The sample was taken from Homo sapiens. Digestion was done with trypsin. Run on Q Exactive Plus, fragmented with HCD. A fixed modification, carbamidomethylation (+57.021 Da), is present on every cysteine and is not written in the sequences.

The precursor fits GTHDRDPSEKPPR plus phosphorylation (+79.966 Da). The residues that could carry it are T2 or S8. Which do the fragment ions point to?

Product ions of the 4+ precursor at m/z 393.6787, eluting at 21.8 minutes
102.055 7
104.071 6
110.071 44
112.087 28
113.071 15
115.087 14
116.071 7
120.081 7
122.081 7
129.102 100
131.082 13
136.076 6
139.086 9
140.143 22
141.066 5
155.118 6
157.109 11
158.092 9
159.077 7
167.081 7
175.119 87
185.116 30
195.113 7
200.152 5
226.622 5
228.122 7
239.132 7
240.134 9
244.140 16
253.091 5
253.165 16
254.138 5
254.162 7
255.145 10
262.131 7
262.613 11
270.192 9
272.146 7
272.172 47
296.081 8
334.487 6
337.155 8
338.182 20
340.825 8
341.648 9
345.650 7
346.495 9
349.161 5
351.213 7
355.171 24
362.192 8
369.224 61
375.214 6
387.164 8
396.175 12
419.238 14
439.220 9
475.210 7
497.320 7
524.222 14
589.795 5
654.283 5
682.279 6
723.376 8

A fit to b2 at 159.077 and b6(2+) at 341.648 is obtained with S8 and not with T2. It is on S8, making the peptide GTHDRDPS(+79.97)EKPPR.

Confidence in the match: 0.98
Fragment ions:
- 102.06: Imm-E
- 110.07: Imm-H
- 112.09: Imm-R-NH3
- 131.08: a2
- 141.07: b2-H2O
- 157.11: y1-H2O
- 158.09: y1-NH3
- 159.08: b2
- 175.12: y1
- 185.12: y3(2+)
- 254.16: y2-H2O
- 255.15: y2-NH3
- 272.17: y2
- 341.65: b6(2+)
- 351.21: y3-H2O
- 369.22: y3
- 387.16: DRD internal
- 497.32: y4
- 524.22: HDRD internal
- 589.80: y10-H3PO4(2+)